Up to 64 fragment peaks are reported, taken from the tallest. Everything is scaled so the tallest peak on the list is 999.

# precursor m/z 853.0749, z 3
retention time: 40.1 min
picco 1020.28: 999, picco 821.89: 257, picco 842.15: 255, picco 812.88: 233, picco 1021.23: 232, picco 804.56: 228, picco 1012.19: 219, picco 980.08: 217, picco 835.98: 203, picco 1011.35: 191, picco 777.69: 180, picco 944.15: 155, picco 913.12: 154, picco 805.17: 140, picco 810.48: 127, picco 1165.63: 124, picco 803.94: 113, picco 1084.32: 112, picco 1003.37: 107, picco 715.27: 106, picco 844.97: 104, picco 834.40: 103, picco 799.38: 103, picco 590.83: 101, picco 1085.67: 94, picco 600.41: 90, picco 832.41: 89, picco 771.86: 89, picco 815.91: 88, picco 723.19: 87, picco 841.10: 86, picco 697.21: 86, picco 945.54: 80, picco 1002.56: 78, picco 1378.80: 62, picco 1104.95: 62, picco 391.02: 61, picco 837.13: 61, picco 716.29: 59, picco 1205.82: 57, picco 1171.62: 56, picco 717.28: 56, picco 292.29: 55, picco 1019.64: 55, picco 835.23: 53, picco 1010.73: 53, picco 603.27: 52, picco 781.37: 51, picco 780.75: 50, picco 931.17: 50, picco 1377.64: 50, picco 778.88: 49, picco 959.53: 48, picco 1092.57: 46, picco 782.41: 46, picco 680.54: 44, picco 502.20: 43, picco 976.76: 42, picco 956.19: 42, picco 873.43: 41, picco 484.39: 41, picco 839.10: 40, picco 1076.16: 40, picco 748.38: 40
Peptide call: LNYKPQEEYPDLSKHN[+0.9840]NHMAK
Certainty: more likely than not
Could also be: LNYKPQEEYPDLSKHNN[+0.9840]HMAK, less likely
Localization is not certain.
Source protein: Creatine kinase M-type (Ckm, P07310)
Interpreted peaks, taking the likeliest candidate: 391.02 is b3, 590.83 is y10(2+), 600.41 is y5, 697.21 is y6-18 or y12(2+), 715.27 is y6, 716.29 is y6+i, 723.19 is y18(3+), 804.56 is b20(3+), 873.43 is b7, 913.12 is b15-18(2+), 1002.56 is b8, 1020.28 is y17(2+), 1084.32 is y18(2+), 1104.95 is b18(2+), 1165.63 is y19(2+) or b9, 1377.64 is b11

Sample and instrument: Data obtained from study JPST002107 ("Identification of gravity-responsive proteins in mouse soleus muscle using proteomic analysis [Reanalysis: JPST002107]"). Sample: Mus musculus. Soleus muscle proteins, apparently split into soluble and insoluble fractions, tryptic digestion, LC-MS/MS data-dependent acquisition on LTQ Orbitrap Elite; Mascot search against UniProt, 1% FDR; label-free quantification in Progenesis. The enzyme used for digestion was trypsin. Fragmentation by CID; spectra measured on LTQ Orbitrap Elite. Low-resolution MS/MS; allow 0.5 m/z on fragment masses.